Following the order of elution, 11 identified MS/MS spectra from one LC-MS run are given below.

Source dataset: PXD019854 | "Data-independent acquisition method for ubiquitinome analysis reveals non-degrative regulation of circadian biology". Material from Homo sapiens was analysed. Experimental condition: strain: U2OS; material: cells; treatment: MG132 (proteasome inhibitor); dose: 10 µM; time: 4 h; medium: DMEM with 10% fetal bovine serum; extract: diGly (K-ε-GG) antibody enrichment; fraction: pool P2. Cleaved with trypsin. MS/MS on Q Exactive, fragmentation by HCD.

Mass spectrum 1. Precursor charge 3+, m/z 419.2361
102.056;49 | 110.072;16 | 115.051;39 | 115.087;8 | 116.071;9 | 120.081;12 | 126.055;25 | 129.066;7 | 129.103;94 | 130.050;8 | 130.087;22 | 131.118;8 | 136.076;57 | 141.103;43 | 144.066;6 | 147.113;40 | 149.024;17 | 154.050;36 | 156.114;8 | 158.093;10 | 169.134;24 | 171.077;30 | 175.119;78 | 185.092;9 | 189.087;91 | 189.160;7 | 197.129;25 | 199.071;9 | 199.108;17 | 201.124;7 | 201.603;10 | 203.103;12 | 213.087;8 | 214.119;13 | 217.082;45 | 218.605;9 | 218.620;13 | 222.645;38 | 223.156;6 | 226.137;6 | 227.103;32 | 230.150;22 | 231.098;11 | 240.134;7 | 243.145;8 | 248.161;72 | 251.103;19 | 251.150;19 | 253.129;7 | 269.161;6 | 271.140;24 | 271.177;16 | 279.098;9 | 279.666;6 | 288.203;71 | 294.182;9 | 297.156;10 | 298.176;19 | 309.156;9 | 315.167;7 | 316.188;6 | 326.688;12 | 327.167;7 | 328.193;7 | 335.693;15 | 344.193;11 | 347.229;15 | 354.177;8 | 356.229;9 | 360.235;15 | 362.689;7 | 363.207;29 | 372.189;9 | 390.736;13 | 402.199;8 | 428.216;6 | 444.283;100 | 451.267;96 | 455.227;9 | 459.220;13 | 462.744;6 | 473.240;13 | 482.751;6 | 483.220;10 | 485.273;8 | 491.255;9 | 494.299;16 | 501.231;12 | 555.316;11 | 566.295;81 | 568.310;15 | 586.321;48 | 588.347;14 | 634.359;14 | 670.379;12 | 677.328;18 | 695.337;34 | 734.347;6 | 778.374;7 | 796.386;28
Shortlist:
1. LK[+114.0429]ETPEPVTK	secure, 99%
Annotation:
102.056 → immonium E
116.071 → y2-NH3 2+
129.103 → y1-H2O
130.087 → y1-NH3
147.113 → y1
222.645 → y4 2+
230.150 → y2-H2O
248.161 → y2
298.176 → PVT internal
326.688 → y6-H2O 2+
335.693 → y6 2+
347.229 → y3
356.229 → b2
444.283 → y4
455.227 → K[+114.0429]ET-H2O internal
473.240 → K[+114.0429]ET internal
485.273 → b3
555.316 → y5-H2O
568.310 → b4-H2O
586.321 → b4
670.379 → y6

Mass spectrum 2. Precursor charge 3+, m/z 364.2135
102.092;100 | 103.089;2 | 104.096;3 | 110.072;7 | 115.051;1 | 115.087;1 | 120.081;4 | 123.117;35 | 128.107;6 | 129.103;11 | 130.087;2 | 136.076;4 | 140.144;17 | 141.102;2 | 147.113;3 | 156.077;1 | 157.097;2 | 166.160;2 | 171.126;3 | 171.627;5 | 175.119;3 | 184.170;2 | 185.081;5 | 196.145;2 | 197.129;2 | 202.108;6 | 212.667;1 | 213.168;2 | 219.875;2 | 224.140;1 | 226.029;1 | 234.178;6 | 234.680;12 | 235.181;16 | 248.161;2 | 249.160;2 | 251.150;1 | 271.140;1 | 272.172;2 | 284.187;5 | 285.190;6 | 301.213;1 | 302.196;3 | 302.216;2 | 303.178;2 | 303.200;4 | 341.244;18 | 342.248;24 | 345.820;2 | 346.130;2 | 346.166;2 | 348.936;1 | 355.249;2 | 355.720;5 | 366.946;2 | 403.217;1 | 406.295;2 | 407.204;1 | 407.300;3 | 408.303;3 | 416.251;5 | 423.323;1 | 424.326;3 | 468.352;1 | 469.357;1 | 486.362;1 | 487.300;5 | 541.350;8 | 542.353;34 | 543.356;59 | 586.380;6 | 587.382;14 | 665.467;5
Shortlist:
1. GVIYK[+114.0429]PATK	probable, 90%
Annotation:
129.103 → a2
130.087 → y1-NH3
136.076 → immonium Y
147.113 → y1
157.097 → b2
248.161 → y2
416.251 → y4

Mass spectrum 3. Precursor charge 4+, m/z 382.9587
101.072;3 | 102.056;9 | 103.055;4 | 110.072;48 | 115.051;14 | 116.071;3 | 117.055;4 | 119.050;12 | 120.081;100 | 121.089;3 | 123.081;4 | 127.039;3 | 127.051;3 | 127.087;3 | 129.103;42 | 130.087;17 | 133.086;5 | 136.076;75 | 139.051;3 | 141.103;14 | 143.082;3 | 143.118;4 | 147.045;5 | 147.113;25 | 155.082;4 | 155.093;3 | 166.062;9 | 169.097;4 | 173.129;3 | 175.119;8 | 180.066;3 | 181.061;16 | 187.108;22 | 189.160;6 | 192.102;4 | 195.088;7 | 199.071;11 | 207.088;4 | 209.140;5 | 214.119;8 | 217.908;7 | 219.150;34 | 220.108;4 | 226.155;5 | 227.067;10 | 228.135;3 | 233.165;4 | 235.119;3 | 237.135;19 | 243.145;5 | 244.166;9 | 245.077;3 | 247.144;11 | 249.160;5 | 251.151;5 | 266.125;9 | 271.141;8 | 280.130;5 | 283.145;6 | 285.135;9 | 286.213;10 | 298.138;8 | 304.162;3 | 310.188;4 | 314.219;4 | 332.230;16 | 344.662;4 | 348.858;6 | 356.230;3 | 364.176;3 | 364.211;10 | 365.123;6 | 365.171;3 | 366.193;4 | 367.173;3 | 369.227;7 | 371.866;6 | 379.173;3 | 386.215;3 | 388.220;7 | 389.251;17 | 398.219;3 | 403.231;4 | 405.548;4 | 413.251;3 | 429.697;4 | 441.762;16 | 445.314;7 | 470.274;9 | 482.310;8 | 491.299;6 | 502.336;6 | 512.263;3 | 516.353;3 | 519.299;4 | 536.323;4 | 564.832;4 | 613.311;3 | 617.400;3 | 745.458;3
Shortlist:
1. EDVFVHQTAIK[+114.0429]K	secure, 99%
Annotation:
101.072 → immonium Q
102.056 → a1
110.072 → immonium H
120.081 → immonium F
129.103 → y1-H2O
130.087 → y1-NH3
147.113 → y1
227.067 → b2-H2O
245.077 → b2
364.176 → b6 2+
367.173 → HQT internal
389.251 → y2
470.274 → y7 2+
502.336 → y3
512.263 → FVHQ internal

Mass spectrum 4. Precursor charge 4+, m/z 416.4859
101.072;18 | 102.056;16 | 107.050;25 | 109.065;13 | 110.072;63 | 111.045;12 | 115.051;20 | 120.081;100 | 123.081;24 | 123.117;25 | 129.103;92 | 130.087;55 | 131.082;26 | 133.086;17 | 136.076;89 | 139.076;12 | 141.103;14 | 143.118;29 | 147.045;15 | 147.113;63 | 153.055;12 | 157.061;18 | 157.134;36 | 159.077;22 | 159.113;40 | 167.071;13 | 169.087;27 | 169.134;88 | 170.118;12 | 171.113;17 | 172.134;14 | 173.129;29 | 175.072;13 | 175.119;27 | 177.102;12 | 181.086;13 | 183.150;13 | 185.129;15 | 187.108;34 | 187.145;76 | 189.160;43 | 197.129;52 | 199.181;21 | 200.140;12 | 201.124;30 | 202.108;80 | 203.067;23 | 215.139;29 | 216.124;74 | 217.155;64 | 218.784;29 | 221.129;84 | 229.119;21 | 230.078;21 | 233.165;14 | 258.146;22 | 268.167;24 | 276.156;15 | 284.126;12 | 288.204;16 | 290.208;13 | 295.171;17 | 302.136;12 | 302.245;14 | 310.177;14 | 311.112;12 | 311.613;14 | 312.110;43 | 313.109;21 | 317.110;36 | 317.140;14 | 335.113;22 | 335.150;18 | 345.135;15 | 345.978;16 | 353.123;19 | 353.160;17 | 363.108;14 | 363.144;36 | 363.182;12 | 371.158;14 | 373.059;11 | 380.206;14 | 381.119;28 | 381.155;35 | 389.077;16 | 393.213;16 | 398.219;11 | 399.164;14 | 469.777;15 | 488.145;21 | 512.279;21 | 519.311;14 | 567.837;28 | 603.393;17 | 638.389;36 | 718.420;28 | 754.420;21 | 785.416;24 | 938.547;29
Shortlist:
1. VSDNLPVAIK[+114.0429]HVEK	secure, 99%
Annotation:
102.056 → immonium E
110.072 → immonium H
129.103 → y1-H2O
130.087 → y1-NH3
147.113 → y1
159.113 → a2
187.108 → b2
258.146 → y2-H2O
276.156 → y2
284.126 → b3-H2O
302.136 → b3
469.777 → y7 2+
519.311 → y8 2+
567.837 → y9 2+
754.420 → y5
938.547 → y7

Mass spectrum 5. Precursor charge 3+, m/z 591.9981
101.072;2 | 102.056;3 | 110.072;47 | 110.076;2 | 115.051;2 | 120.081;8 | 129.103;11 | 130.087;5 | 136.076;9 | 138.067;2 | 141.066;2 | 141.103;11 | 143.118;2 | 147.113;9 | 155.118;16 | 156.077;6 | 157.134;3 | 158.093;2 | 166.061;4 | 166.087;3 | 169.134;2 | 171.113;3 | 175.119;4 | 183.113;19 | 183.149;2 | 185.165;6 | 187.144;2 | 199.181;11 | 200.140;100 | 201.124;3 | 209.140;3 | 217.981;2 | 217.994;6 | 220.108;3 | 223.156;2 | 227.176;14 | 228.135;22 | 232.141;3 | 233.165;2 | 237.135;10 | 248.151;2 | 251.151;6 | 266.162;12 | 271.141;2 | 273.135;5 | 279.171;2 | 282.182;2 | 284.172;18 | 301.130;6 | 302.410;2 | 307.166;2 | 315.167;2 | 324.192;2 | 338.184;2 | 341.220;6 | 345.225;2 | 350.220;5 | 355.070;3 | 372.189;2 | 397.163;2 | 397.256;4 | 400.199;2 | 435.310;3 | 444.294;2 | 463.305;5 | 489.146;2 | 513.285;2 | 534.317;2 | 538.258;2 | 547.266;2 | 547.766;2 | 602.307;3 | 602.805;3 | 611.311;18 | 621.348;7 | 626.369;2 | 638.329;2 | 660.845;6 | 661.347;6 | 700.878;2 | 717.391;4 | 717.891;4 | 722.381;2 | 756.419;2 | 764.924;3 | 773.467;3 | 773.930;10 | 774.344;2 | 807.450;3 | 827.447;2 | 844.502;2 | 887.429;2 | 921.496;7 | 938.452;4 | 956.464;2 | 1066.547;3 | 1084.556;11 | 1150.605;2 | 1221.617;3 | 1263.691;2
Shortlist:
1. NILLVHYNSVSHLHK	secure, 99%
Annotation:
110.072 → immonium H
129.103 → y1-H2O
130.087 → y1-NH3
136.076 → immonium Y
147.113 → y1
199.181 → IL-CO internal
200.140 → a2
209.140 → VH-CO internal
223.156 → HL-CO internal
227.176 → IL internal
228.135 → b2
237.135 → VH internal
251.151 → HL internal
266.162 → y2-H2O
273.135 → HY-CO internal
284.172 → y2
301.130 → HY internal
324.192 → b3-NH3
338.184 → SHL internal
341.220 → b3
350.220 → LVH internal
397.256 → y3
400.199 → VHY internal
463.305 → LLVH internal
513.285 → LVHY internal
534.317 → y4
602.307 → y10-H2O 2+
602.805 → y10-H2O 2+ isotope
611.311 → y10 2+
621.348 → y5
660.845 → y11 2+
661.347 → y11 2+ isotope
717.391 → y12 2+
717.891 → y12 2+ isotope
764.924 → y13-H2O 2+
773.930 → y13 2+
807.450 → y7
921.496 → y8
1066.547 → y9-H2O
1084.556 → y9
1221.617 → y10

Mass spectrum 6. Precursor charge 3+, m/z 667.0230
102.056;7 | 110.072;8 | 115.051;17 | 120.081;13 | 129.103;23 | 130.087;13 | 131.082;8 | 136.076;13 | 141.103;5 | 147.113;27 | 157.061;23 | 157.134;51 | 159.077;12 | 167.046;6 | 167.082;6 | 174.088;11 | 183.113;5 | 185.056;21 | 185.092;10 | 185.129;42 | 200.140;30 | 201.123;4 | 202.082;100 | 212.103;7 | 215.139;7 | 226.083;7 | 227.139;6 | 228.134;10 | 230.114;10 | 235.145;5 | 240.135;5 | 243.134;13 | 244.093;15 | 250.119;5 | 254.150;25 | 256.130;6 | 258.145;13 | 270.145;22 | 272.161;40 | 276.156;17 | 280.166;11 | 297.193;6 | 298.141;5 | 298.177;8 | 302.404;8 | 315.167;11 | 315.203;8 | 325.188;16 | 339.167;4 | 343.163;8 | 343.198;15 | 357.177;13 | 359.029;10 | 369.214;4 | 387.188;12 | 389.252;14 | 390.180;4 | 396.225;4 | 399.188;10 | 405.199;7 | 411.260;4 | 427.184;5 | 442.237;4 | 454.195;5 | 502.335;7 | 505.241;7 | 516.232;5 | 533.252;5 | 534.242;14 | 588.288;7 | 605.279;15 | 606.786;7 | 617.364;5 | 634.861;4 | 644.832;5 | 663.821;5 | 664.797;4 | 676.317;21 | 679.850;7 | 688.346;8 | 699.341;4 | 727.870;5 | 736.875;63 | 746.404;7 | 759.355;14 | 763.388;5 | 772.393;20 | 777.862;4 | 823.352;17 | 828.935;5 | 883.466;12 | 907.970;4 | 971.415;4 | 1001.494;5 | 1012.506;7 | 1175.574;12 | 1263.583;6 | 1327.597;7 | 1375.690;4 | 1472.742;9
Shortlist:
1. LASALAPSIYEHEDIK[+114.0429]K	secure, 99%
Annotation:
102.056 → immonium E
110.072 → immonium H
129.103 → y1-H2O
130.087 → y1-NH3
136.076 → immonium Y
147.113 → y1
157.134 → a2
185.129 → b2
212.103 → ASA-H2O internal
230.114 → ASA internal
254.150 → b3-H2O
256.130 → APS internal
272.161 → b3
280.166 → PSI-H2O internal
298.177 → PSI internal
315.203 → a4
325.188 → b4-H2O
343.198 → b4
369.214 → LAPS internal
389.252 → y2
442.237 → y6 2+
502.335 → y3
588.288 → y8 2+
617.364 → y4
644.832 → y9 2+
688.346 → y10 2+
727.870 → y11-H2O 2+
736.875 → y11 2+
746.404 → y5
763.388 → y12-H2O 2+
772.393 → y12 2+
828.935 → y13 2+
883.466 → y6
907.970 → y15 2+
1012.506 → y7
1175.574 → y8
1375.690 → y10
1472.742 → y11

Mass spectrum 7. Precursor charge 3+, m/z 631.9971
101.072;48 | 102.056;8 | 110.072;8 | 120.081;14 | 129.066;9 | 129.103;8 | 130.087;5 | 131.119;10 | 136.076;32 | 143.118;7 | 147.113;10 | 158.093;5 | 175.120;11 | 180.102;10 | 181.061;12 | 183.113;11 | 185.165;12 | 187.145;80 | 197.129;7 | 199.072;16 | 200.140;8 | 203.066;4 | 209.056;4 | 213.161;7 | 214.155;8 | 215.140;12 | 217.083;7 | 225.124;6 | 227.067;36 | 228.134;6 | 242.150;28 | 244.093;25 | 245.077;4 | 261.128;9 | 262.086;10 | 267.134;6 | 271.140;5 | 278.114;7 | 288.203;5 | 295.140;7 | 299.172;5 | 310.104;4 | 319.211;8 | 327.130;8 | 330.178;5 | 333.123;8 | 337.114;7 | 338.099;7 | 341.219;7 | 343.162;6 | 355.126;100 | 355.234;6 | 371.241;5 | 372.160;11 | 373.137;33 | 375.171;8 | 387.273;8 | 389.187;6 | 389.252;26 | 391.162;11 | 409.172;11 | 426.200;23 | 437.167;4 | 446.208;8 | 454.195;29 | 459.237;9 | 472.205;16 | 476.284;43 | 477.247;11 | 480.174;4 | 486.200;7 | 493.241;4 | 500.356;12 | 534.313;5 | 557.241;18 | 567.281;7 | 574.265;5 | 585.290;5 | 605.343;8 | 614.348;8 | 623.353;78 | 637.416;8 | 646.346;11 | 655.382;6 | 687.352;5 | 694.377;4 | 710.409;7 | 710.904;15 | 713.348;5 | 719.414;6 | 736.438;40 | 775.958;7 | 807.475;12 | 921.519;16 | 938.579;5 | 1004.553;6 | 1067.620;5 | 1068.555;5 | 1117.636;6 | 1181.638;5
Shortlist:
1. EDQVIQLM[+15.9949]NAIFSK[+114.0429]K	secure, 99%
Annotation:
101.072 → immonium Q
102.056 → a1
120.081 → immonium F
129.103 → y1-H2O
130.087 → y1-NH3
147.113 → y1
185.165 → VI-CO internal
200.140 → QV-CO internal
213.161 → VI internal
214.155 → IQ-CO internal
217.083 → a2
227.067 → b2-H2O
228.134 → QV internal
242.150 → IQ internal
244.093 → DQ internal
245.077 → b2
261.128 → LM[+15.9949] internal
262.086 → M[+15.9949]N internal
299.172 → NAI internal
330.178 → SK[+114.0429] internal
333.123 → M[+15.9949]NA internal
341.219 → QVI internal
343.162 → DQV internal
355.126 → b3-H2O
355.234 → IQL internal
371.241 → y2-H2O
373.137 → b3
375.171 → LM[+15.9949]N internal
389.187 → QLM[+15.9949] internal
389.252 → y2
446.208 → LM[+15.9949]NA internal
454.195 → b4-H2O
459.237 → FSK[+114.0429]-H2O internal
472.205 → b4
476.284 → y3
477.247 → FSK[+114.0429] internal
567.281 → b5-H2O
585.290 → b5
605.343 → y4-H2O
623.353 → y4
646.346 → y10-H2O 2+
713.348 → b6
719.414 → y5-NH3
736.438 → y5
807.475 → y6
921.519 → y7
1004.553 → y8-CH4SO
1068.555 → y8
1117.636 → y9-CH4SO
1181.638 → y9

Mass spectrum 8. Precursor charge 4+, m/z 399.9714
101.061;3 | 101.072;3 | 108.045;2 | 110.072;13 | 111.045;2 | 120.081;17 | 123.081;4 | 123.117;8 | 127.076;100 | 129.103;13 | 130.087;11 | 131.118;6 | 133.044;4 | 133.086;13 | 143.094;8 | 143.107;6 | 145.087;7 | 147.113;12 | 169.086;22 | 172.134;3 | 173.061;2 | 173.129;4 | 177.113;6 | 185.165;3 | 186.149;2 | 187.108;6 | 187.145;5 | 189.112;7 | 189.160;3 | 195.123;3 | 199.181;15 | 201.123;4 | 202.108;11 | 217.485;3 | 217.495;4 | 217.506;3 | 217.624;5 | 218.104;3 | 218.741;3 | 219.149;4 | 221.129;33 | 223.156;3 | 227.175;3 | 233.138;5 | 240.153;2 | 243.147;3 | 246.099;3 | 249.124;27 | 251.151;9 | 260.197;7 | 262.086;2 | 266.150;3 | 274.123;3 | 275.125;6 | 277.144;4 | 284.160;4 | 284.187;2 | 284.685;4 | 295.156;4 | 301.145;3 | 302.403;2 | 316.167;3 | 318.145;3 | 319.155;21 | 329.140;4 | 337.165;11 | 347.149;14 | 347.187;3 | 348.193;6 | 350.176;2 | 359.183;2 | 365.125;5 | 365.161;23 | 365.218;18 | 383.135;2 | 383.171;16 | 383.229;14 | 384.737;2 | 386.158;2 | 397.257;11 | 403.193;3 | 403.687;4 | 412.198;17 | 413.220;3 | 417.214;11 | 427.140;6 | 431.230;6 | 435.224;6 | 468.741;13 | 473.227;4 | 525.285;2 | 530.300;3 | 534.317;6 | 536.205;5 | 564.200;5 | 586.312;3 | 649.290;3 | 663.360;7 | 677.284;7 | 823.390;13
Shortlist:
1. TFVSLLIC[+57.0215]EHHLK	secure, 99%
Annotation:
110.072 → immonium H
120.081 → immonium F
129.103 → y1-H2O
130.087 → y1-NH3
133.044 → immonium C(cam)
147.113 → y1
221.129 → a2
249.124 → b2
260.197 → y2
348.193 → b3
397.257 → y3
403.193 → y6-H2O 2+
403.687 → y6-NH3 2+
412.198 → y6 2+
417.214 → b4-H2O
427.140 → C[+57.0215]EH internal
435.224 → b4
468.741 → y7 2+
525.285 → y8 2+
530.300 → b5-H2O
534.317 → y4
564.200 → C[+57.0215]EHH internal
663.360 → y5
823.390 → y6

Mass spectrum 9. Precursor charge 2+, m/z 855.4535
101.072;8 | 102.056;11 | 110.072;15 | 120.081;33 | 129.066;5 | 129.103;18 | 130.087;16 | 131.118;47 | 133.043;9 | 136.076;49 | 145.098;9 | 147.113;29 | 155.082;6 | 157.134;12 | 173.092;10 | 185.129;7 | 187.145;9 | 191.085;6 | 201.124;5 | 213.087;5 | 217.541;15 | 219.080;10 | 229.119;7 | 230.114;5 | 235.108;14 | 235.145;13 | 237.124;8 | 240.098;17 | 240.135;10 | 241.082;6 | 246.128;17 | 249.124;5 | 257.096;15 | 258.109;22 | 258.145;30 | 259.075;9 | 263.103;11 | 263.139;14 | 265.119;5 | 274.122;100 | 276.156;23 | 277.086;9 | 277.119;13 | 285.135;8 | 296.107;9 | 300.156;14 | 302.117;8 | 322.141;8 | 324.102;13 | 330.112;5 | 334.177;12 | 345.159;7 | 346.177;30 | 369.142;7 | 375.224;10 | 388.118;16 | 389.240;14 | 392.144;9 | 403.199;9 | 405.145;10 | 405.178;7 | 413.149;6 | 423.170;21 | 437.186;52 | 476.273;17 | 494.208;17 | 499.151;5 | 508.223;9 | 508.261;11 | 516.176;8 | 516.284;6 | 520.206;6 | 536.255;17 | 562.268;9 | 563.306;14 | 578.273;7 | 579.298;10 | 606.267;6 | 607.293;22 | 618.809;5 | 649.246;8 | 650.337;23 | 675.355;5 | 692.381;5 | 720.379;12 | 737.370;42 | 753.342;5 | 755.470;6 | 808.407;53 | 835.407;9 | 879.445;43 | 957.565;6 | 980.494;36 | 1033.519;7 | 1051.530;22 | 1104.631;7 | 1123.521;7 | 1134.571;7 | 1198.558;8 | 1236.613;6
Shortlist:
1. TYGFHFTTPALVVEK	secure, 99%
Annotation:
102.056 → immonium E
110.072 → immonium H
120.081 → immonium F
129.103 → y1-H2O
130.087 → y1-NH3
136.076 → immonium Y
147.113 → y1
237.124 → a2
258.145 → y2-H2O
265.119 → b2
276.156 → y2
322.141 → b3
375.224 → y3
562.268 → b10 2+
578.273 → a5
606.267 → b5
618.809 → b11 2+
753.342 → b6
755.470 → y7
957.565 → y9
1104.631 → y10
1123.521 → b10
1236.613 → b11
Probable second peptide in the scan: LC[+57.0215]YVALDFEQEM[+15.9949]ATAASSSSLEK, charge 3, m/z 856.06; its peaks: b2 274.122, y3 389.240, b3 437.186, y4 476.273, b4 536.255, y5 563.306, b5 607.293, y6 650.337, b6 720.379, y7 737.370, y8 808.407, b7 835.407, y9 879.445, y10 980.494, y11 1051.530, y12 1198.558

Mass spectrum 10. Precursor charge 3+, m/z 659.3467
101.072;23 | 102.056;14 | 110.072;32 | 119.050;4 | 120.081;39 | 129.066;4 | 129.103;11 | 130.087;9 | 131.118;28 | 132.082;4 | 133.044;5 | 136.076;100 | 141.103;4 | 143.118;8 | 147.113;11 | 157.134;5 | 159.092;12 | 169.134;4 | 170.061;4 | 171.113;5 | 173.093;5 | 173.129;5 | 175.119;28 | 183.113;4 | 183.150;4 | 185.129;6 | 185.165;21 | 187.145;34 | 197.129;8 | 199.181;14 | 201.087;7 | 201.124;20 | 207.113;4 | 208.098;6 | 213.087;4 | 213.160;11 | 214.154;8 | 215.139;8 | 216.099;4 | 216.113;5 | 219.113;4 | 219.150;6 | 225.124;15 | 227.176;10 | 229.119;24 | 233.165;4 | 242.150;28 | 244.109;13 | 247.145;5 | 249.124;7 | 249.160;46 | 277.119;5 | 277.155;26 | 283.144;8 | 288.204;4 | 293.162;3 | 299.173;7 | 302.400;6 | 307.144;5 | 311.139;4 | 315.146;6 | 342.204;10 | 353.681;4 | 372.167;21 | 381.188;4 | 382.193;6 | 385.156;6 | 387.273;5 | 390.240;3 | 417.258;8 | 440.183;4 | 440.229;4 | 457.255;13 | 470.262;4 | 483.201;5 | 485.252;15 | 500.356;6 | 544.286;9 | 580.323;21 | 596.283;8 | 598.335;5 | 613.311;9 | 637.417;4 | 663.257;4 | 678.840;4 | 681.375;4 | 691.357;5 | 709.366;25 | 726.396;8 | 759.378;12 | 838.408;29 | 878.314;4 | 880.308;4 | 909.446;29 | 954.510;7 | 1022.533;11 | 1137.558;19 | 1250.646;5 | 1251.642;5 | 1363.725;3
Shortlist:
1. LQGWQLIDLAEEYK[+114.0429]R	secure, 99%
Annotation:
101.072 → immonium Q
102.056 → immonium E
136.076 → immonium Y
159.092 → immonium W
175.119 → y1
214.154 → a2
225.124 → b2-NH3
242.150 → b2
299.173 → b3
342.204 → LID internal
372.167 → QGW internal
417.258 → y2
457.255 → a4
470.262 → QLID internal
485.252 → b4
580.323 → y3
596.283 → b5-NH3
613.311 → b5
691.357 → y4-H2O
709.366 → y4
726.396 → b6
838.408 → y5
909.446 → y6
954.510 → b8
1022.533 → y7
1137.558 → y8
1250.646 → y9
1251.642 → y9 isotope
1363.725 → y10

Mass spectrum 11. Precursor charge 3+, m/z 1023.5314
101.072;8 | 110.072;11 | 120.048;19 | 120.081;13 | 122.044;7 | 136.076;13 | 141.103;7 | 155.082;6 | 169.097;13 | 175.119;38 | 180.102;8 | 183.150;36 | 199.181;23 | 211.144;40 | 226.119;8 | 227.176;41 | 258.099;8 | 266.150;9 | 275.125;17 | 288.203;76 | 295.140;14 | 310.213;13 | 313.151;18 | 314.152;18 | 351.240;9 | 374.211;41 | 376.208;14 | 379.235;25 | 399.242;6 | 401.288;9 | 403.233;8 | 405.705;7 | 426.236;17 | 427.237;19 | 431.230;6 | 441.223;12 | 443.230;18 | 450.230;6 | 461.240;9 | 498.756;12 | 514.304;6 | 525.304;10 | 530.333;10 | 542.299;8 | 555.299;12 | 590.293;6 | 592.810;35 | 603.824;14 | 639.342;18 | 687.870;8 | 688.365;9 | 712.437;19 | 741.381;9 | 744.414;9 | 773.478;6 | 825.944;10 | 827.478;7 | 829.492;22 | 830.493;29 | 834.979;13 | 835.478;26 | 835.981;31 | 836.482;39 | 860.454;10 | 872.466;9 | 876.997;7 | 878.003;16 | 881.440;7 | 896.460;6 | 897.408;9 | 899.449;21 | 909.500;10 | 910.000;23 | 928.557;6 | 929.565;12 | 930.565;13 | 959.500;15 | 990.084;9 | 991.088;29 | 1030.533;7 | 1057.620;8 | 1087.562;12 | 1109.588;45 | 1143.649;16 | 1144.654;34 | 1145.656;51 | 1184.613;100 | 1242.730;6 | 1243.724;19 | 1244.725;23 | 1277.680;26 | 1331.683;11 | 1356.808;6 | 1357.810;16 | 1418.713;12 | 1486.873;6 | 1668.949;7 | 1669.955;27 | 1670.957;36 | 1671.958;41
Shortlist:
1. HHPQQLSAPLPAPLYSFPGASC[+57.0215]PVLDLR	secure, 99%
Annotation:
101.072 → immonium Q
110.072 → immonium H
120.081 → immonium F
136.076 → immonium Y
175.119 → y1
226.119 → PGA internal
266.150 → PAP internal
275.125 → b2
288.203 → y2
310.213 → PVL internal
313.151 → PGAS internal
374.211 → PLY internal
379.235 → APLP internal
403.233 → y3
405.705 → b7-H2O 2+
441.223 → b8-H2O 2+
450.230 → b8 2+
461.240 → PLYS internal
498.756 → b9 2+
542.299 → PAPLY internal
555.299 → b10 2+
592.810 → y11 2+
603.824 → b11 2+
639.342 → b12 2+
687.870 → b13 2+
712.437 → y6
741.381 → b6
744.414 → b14 2+
825.944 → b15 2+
860.454 → b16-H2O 2+
872.466 → y7
881.440 → b8-H2O
896.460 → y16 2+
899.449 → b8
959.500 → y8
1030.533 → y9
1087.562 → y10
1109.588 → b10
1184.613 → y11
1277.680 → b12
1331.683 → y12
1418.713 → y13